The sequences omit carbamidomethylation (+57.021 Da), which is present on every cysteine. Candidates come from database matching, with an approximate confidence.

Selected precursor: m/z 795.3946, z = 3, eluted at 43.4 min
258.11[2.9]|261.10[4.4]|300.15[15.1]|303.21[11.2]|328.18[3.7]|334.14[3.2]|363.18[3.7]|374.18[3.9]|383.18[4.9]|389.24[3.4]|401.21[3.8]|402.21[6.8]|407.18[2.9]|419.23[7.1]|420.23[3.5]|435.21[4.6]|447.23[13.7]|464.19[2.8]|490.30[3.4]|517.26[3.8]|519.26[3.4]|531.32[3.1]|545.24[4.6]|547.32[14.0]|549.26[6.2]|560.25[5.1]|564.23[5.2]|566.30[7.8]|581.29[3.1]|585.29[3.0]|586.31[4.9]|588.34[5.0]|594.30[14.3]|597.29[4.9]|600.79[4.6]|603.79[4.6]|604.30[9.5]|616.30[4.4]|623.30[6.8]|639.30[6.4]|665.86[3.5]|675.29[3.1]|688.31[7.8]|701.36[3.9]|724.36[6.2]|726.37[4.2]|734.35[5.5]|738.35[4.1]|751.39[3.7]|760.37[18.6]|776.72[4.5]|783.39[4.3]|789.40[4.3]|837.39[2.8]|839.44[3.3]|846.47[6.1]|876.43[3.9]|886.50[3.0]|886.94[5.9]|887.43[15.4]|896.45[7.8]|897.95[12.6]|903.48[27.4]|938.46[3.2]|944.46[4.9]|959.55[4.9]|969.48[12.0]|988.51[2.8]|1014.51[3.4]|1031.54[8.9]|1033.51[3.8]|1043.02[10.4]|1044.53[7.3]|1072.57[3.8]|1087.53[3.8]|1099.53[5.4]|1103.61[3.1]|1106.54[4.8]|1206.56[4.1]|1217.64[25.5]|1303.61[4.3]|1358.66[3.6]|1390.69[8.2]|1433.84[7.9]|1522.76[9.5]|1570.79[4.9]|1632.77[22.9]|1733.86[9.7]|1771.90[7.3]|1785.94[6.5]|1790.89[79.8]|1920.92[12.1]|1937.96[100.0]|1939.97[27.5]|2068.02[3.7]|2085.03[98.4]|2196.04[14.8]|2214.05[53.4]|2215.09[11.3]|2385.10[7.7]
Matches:
  GLEFFGTIELASGGDKAGTDDKR [0.90]
Matched intensity: 55% | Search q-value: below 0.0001
Interpreted peaks:
303.21,y2
1206.56,y12
603.79,y12(2+)
639.30,y13(2+)
1390.69,y14
760.37,y15(2+)
1733.86,y17
1790.89,y18
1937.96,y19
969.48,y19(2+)
2085.03,y20
1043.02,y20(2+)
2214.05,y21
300.15,b3
447.23,b4
594.30,b5
401.21,y3-NH3
616.30,y5-H2O
886.94,y18-H2O(2+)
887.43,y18-NH3(2+)
1920.92,y19-NH3
2068.02,y20-NH3
2196.04,y21-H2O
734.35,b7-H2O
419.23,a4
566.30,a5
789.40,precursor-H2O(3+)

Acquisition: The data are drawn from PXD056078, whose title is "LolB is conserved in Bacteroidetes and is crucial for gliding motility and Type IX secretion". The sample material stems from Flavobacterium johnsoniae. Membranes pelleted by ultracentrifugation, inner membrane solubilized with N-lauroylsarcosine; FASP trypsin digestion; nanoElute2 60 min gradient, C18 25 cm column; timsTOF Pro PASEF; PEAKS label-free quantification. The enzyme used for digestion was trypsin. The instrument used was timsTOF Pro.